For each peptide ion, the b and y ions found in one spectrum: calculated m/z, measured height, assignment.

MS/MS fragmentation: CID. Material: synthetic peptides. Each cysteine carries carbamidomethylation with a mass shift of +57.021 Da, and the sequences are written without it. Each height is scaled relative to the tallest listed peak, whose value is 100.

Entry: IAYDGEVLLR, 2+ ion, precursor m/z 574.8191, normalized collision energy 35
964.5098:100 (y8)
482.7585:70 (y8^2)
801.4465:47 (y7)
686.4196:46 (y6)
401.2269:24 (y7^2)
401.2871:24 (y3)
500.3555:22 (y4)
463.2187:19 (b4)
185.1284:19 (b2)
288.2030:15 (y2)
1035.5470:15 (y9)
861.4352:9 (b8)
748.3512:9 (b7)
629.3981:8 (y5)
348.1918:8 (b3)
649.2828:6 (b6)
518.2771:5 (y9^2)
974.5193:5 (b9)
175.1190:4 (y1)
520.2402:3 (b5)
315.2027:1 (y5^2)

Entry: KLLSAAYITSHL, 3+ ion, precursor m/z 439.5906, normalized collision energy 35
457.2405:100 (y4)
747.4399:57 (b7)
593.3350:50 (b11^2)
584.3766:46 (b6)
430.7657:43 (b8^2)
570.3246:38 (y5)
367.1976:32 (y6^2)
285.6659:30 (y5^2)
356.1928:23 (y3)
481.2895:20 (b9^2)
481.7507:19 (y9^2)
374.2236:17 (b7^2)
513.3395:11 (b5)
733.3879:10 (y6)
229.1239:7 (y4^2)
269.1608:5 (y2)
355.2704:4 (b3)
292.6920:4 (b6^2)
860.5240:3 (b8)
402.7162:2 (y7^2)
132.1019:2 (y1)
524.8055:2 (b10^2)
242.1863:2 (b2)
442.3024:1 (b4)
804.4250:1 (y7)
257.1734:1 (b5^2)
178.1388:1 (b3^2)
438.2347:1 (y8^2)
962.4942:1 (y9)
135.0840:1 (y2^2)
1048.6038:1 (b10)
875.4622:1 (y8)
961.5717:1 (b9)

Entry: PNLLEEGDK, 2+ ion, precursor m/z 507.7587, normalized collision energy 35
803.4146:100 (y7)
690.3304:93 (y6)
577.2464:64 (y5)
212.1030:60 (b2)
325.1870:44 (b3)
917.4575:44 (y8)
448.2038:33 (y4)
319.1612:20 (y3)
868.4047:14 (b8)
438.2711:13 (b4)
567.3137:12 (b5)
696.3563:8 (b6)
262.1397:2 (y2)
147.1128:2 (y1)
459.2324:1 (y8^2)
753.3777:1 (b7)
402.2109:1 (y7^2)
345.6689:1 (y6^2)
289.1268:1 (y5^2)

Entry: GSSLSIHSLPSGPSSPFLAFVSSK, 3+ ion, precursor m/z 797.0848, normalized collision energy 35
754.3932:100 (y15^2)
995.5560:83 (y9)
882.4680:57 (b9)
697.8492:39 (b15^2)
633.8401:33 (y12^2)
498.2816:23 (y9^2)
911.9703:18 (b19^2)
1123.5742:18 (b12)
662.3508:18 (y13^2)
1082.5880:15 (y10)
638.3508:14 (y6)
567.3137:13 (y5)
1066.5527:12 (b11)
751.4349:11 (y7)
985.5045:10 (b20^2)
654.3331:8 (b14^2)
1266.6729:8 (y12)
898.5033:8 (y8)
1394.6910:8 (b15)
1035.0387:8 (b21^2)
420.2453:6 (y4)
682.3519:6 (b7)
562.2908:6 (b12^2)
979.5208:6 (b10)
979.5227:6 (y19^2)
769.3839:6 (b8)
321.1768:5 (y3)
810.9352:5 (y16^2)
854.4512:5 (y17^2)
922.9807:5 (y18^2)
1169.6201:4 (y11)
1079.5808:4 (y21^2)
541.7977:3 (y10^2)
1307.6591:3 (b14)
610.8171:3 (b13^2)
1323.6943:3 (y13)
1410.7263:2 (y14)
490.2640:2 (b10^2)
545.2930:1 (b6)
1507.7792:1 (y15)
1220.6270:1 (b13)
432.2089:1 (b5)
533.7800:1 (b11^2)
449.7553:1 (y8^2)
234.1448:1 (y2)
345.1768:1 (b4)
1166.6128:1 (y23^2)
585.3137:1 (y11^2)
376.2211:1 (y7^2)
385.1956:1 (b8^2)
232.0928:1 (b3)

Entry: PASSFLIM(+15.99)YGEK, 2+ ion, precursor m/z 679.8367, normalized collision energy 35
869.4437:100 (y7)
756.3597:98 (y6)
1190.5762:98 (y10)
643.2756:67 (y5)
1016.5121:49 (y8)
603.3137:43 (b6)
496.2402:34 (y4)
1103.5442:33 (y9)
716.3978:26 (b7)
490.2296:22 (b5)
1261.6133:17 (y11)
256.1292:14 (b3)
1212.5605:13 (b11)
863.4332:13 (b8)
333.1768:12 (y3)
1026.4965:11 (b9)
343.1612:8 (b4)
1083.5179:6 (b10)
276.1554:4 (y2)
435.2255:3 (y7^2)
508.7597:3 (y8^2)
631.3103:2 (y11^2)
552.2757:1 (y9^2)

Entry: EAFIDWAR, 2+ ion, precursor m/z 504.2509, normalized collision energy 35
547.2623:100 (y4)
432.2354:28 (y3)
660.3464:22 (y5)
246.1561:22 (y2)
404.2110:16 (y6^2)
807.4148:11 (y6)
175.1190:5 (y1)
348.1554:5 (b3)
461.2395:3 (b4)
201.0870:3 (b2)
576.2664:2 (b5)
833.3828:1 (b7)
762.3457:1 (b6)
439.7296:1 (y7^2)
878.4519:1 (y7)
274.1348:1 (y4^2)

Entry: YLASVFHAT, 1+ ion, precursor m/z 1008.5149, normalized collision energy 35
889.4567:100 (b8)
818.4196:40 (b7)
475.2299:11 (y4)
732.3675:7 (y7)
661.3304:6 (y6)
328.1616:5 (y3)
574.2984:2 (y5)
681.3607:2 (b6)
534.2922:1 (b5)
845.4516:1 (y8)
348.1918:1 (b3)
435.2238:1 (b4)

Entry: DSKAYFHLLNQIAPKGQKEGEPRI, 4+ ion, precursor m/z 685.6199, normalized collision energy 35
832.9576:100 (y15^2)
385.2558:64 (y3)
711.9068:63 (y13^2)
712.3301:63 (b6)
889.4996:61 (y16^2)
655.3647:39 (y12^2)
659.3329:33 (b11^2)
619.8462:32 (y11^2)
631.0302:28 (y17^3)
775.9361:27 (y14^2)
425.1981:27 (b7^2)
571.3198:26 (y5)
785.7412:26 (b21^3)
946.0416:21 (y17^2)
725.7393:19 (y19^3)
538.2822:19 (b9^2)
849.3890:18 (b7)
700.3624:16 (y6)
846.4711:16 (y22^3)
1013.5374:16 (y9)
751.3936:15 (b13^2)
593.3355:13 (y16^3)
481.7402:13 (b8^2)
962.4730:12 (b8)
715.8750:12 (b12^2)
1014.5711:12 (y18^2)
555.6408:11 (y15^3)
595.3036:10 (b10^2)
595.3212:10 (b16^3)
723.7199:10 (b19^3)
676.7165:10 (y18^3)
742.7271:9 (b20^3)
402.1983:8 (b4)
828.4574:8 (y7)
507.2724:7 (y9^2)
565.2617:6 (b5)
437.2456:6 (y12^3)
1075.5571:5 (b9)
1238.6852:5 (y11)
956.5074:5 (b17^2)
956.5160:5 (y8)
1020.5549:4 (b18^2)
875.4818:4 (y23^3)
863.9674:3 (b15^2)
892.4781:3 (b16^2)
514.2984:3 (y4)
576.3140:3 (b15^3)
414.7323:3 (y7^2)
517.6265:2 (y14^3)
381.2156:2 (y10^3)
1189.6000:2 (b10)
413.5666:2 (y11^3)
533.6157:2 (b14^3)
331.1612:2 (b3)
1309.7223:2 (y12)
501.2648:1 (b13^3)
1501.7798:1 (b13)
283.1345:1 (b5^2)
1088.1053:1 (y19^2)
350.6848:1 (y6^2)
1141.6324:1 (y10)
288.2030:1 (y2)
359.1906:1 (b9^3)
397.2049:1 (b10^3)
201.6028:1 (b4^2)
286.1635:1 (y5^2)
1113.5869:1 (b20^2)
203.0663:1 (b2)
338.5173:1 (y9^3)
1430.7427:1 (b12)
321.4959:1 (b8^3)
1317.6586:1 (b11)
319.5102:1 (y8^3)
1312.7190:1 (y23^2)
1205.1555:1 (y21^2)
1169.6370:1 (y20^2)
1422.8064:1 (y13)
1226.6346:1 (b22^2)
1304.6852:1 (b23^2)
1598.8325:1 (b14)

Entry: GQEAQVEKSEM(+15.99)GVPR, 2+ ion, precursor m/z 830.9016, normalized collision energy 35
1048.5092:100 (y9)
791.3716:95 (y7)
919.4666:68 (y8)
673.8403:64 (y12^2)
1147.5776:60 (y10)
738.3616:34 (y13^2)
272.1717:34 (y2)
1389.6315:31 (b13)
575.2970:23 (y5)
742.3366:22 (b7)
1086.5062:22 (b10)
613.2940:21 (b6)
428.2616:20 (y4)
704.3396:20 (y6)
1275.6361:20 (y11)
957.4636:14 (b9)
638.3217:12 (y11^2)
386.1670:10 (b4)
1346.6732:9 (y12)
315.1299:9 (b3)
514.2256:9 (b5)
870.4316:6 (b8)
1233.5416:6 (b11)
479.2354:5 (b9^2)
574.2924:5 (y10^2)
802.3909:4 (y14^2)
371.2401:4 (y3)
1475.7158:4 (y13)
396.1895:3 (y7^2)
1290.5631:3 (b12)
524.7582:3 (y9^2)
1486.6842:2 (b14)
695.3194:2 (b13^2)
460.2369:2 (y8^2)
645.7852:1 (b12^2)
617.2744:1 (b11^2)

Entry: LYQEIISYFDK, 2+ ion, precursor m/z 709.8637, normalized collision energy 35
659.3035:100 (y5)
772.3876:76 (y6)
571.7900:73 (y9^2)
572.2715:73 (y4)
1142.5729:49 (y9)
647.3399:47 (b5)
1014.5142:45 (y8)
760.4240:44 (b6)
885.4716:32 (y7)
534.2559:20 (b4)
847.4560:18 (b7)
409.2082:17 (y3)
405.2133:12 (b3)
277.1547:11 (b2)
653.3217:9 (y10^2)
1010.5193:5 (b8)
262.1397:5 (y2)
1157.5878:5 (b9)
1272.6146:5 (b10)
1305.6361:2 (y10)
443.2395:1 (y7^2)
507.7608:1 (y8^2)
330.1554:1 (y5^2)

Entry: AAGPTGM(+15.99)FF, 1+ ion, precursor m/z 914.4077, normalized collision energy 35
772.3334:100 (y7)
749.3287:30 (b8)
715.3120:23 (y6)
602.2603:13 (b7)
460.1901:4 (y3)
398.2034:2 (b5)
843.3705:2 (y8)
455.2249:2 (b6)
517.2115:1 (y4)
618.2592:1 (y5)
313.1547:1 (y2)
297.1557:1 (b4)

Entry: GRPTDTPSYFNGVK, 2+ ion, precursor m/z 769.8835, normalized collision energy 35
1012.5098:100 (y9)
527.2573:95 (b5)
1325.6372:41 (y12)
1392.6543:34 (b13)
647.2966:33 (b12^2)
911.4622:27 (y8)
975.4531:24 (b9)
1293.5858:23 (b12)
1122.5215:22 (b10)
628.3049:17 (b6)
1236.5643:16 (b11)
696.8307:12 (b13^2)
663.3223:11 (y12^2)
564.2720:11 (y10^2)
564.3140:11 (y5)
812.3897:8 (b8)
417.2456:6 (y4)
727.3774:6 (y6)
1127.5367:6 (y10)
303.2027:4 (y3)
725.3577:3 (b7)
814.4094:3 (y7)
561.7643:3 (b10^2)
618.7858:2 (b11^2)
1228.5845:1 (y11)
741.3728:1 (y13^2)
412.2303:1 (b4)
246.1812:1 (y2)
488.2302:1 (b9^2)
456.2347:1 (y8^2)
614.7958:1 (y11^2)
311.1826:1 (b3)
506.7585:1 (y9^2)
363.1825:1 (b7^2)
406.6985:1 (b8^2)
214.1299:1 (b2)

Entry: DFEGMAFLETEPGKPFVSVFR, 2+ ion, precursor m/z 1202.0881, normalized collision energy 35
1133.6466:100 (y10)
851.4774:46 (y7)
1363.7368:27 (y12)
1492.7794:25 (y13)
1262.6892:16 (y11)
1605.8635:16 (y14)
912.4882:9 (y16^2)
1752.9319:8 (y15)
876.9696:7 (y15^2)
1040.4393:7 (b9)
798.3127:6 (b7)
911.3968:6 (b8)
1270.5297:5 (b11)
1823.9690:4 (y16)
508.2878:4 (y4)
651.2443:4 (b6)
1036.5939:4 (y9)
1141.4871:3 (b10)
979.5724:3 (y8)
607.3562:2 (y5)
1041.4980:2 (b19^2)
803.4354:2 (y14^2)
1895.8884:1 (b17)
746.8934:1 (y13^2)
580.2072:1 (b5)
754.4246:1 (y6)
682.3721:1 (y12^2)
421.2558:1 (y3)
1649.7516:1 (b15)
1552.6989:1 (b14)
1796.8199:1 (b16)
567.3269:1 (y10^2)
449.1667:1 (b4)
1982.9204:1 (b18)
1367.5824:1 (b12)
1955.0095:1 (y17)
1424.6039:1 (b13)
392.1452:1 (b3)
948.4478:1 (b17^2)
825.3795:1 (b15^2)
898.9136:1 (b16^2)

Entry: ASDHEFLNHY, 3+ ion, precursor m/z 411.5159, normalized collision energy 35
581.2516:100 (y9^2)
537.7356:63 (y8^2)
433.1830:16 (y3)
546.2671:11 (y4)
159.0764:8 (b2)
526.2332:7 (b9^2)
400.6823:5 (b7^2)
344.1403:4 (b6^2)
480.2221:4 (y7^2)
273.6372:3 (y4^2)
274.1034:3 (b3)
687.2733:3 (b6)
693.3355:2 (y5)
182.0812:2 (y1)
347.1714:2 (y5^2)
319.1401:2 (y2)
270.6061:2 (b5^2)
822.3781:1 (y6)
540.2049:1 (b5)
160.0737:1 (y2^2)
914.4003:1 (b8)
457.7038:1 (b8^2)
800.3574:1 (b7)
411.6927:1 (y6^2)
959.4370:1 (y7)